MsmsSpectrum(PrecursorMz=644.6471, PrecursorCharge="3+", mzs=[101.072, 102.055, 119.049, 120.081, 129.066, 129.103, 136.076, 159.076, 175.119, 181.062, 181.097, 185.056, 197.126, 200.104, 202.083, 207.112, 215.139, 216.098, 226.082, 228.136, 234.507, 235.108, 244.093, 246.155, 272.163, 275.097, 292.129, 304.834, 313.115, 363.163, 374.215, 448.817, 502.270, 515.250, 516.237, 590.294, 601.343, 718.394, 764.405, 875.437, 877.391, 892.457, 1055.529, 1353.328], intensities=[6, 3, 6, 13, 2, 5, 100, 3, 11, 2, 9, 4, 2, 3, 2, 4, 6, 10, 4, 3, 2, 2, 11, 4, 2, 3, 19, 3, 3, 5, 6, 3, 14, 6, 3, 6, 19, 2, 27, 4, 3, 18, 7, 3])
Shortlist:
#1 NESALYQAYQYVQQAR	firm, 99%
Modified residues: none; Formula: C85H126N24O28; Theoretical neutral mass: 1930.9173 Da; Error: +1.1 ppm; Explained intensity: 79%; Cleavages seen: 10 of 15; Source protein: Chromosome partition protein Smc (smc, P51834); Protein positions: 472-487; Residues whose order the peaks leave open: N1-E2, S3-L5, Y6-A8
Assigned peaks: 101.072: Q immonium; 102.055: E immonium; 136.076: Y immonium; 159.076: SA internal; 175.119: y1; 200.104: QA internal; 207.112: AY-CO internal; 216.098: a2; 226.082: b2-H2O; 228.136: VQ internal; 235.108: AY internal; 244.093: b2; 246.155: y2; 272.163: SAL internal; 292.129: YQ internal; 313.115: b3-H2O; 363.163: YQA internal; 374.215: y3; 502.270: y4; 515.250: b5; 601.343: y5; 764.405: y6; 875.437: y7-NH3; 892.457: y7; 1055.529: y8

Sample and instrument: Taxonomy: Bacillus subtilis subsp. subtilis str. 168. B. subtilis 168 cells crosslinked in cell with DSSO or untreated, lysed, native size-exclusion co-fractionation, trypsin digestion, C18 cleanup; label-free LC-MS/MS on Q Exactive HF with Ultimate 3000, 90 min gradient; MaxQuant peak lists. The peptides come from proteins digested with trypsin.